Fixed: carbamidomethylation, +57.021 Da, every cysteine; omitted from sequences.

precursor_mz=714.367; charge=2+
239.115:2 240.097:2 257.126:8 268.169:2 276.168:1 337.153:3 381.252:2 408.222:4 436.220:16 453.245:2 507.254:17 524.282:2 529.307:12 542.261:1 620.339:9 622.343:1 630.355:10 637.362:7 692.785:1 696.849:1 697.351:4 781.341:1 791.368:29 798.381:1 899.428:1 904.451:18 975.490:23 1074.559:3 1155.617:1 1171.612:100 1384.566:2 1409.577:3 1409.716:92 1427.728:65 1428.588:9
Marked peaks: no assignments
Best match: none found

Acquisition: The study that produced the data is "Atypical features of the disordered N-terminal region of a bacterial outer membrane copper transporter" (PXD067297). The sample analysed here came from Caulobacter vibrioides NA1000. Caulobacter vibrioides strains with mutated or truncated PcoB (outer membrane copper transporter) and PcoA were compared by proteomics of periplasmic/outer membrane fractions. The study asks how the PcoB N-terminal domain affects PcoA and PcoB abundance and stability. Experimental condition: strain: NA1000; medium: PYE. Proteolysis was carried out with trypsin. Mass spectrometer used: timsTOF Pro.